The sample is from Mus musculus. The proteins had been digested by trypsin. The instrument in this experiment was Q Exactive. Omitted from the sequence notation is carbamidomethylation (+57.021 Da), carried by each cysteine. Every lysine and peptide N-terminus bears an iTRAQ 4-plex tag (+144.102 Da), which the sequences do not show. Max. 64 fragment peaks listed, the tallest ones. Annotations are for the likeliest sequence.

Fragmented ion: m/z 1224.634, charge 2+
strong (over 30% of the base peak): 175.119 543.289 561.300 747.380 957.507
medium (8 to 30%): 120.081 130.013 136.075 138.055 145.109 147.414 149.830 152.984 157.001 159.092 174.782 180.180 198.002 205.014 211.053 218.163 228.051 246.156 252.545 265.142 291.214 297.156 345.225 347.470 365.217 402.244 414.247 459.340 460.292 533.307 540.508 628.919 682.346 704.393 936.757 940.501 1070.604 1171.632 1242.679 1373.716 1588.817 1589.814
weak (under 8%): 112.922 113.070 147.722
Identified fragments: 145.109 = tag ion; 159.092 = imm W; 175.119 = y1; 218.163 = a1; 246.156 = b1; 297.156 = PQA internal; 345.225 = b2; 414.247 = b3-H2O; 460.292 = y4; 533.307 = a4; 543.289 = b4-H2O; 561.300 = b4; 747.380 = b5; 957.507 = y9; 1070.604 = y10; 1171.632 = y11; 1242.679 = y12; 1373.716 = y13; 1588.817 = b13; 1589.814 = b13+i
Likeliest peptide: TVSEWISQMATLPQASNLATR [0.99]
Monoisotopic mass: 2447.2600 Da; Cleavages seen: 12 of 20; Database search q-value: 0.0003; Precursor neutral mass: 2447.253 Da; Residues the ladder does not order: S3-E4, I6-Q8, Q14-N17, L18-T20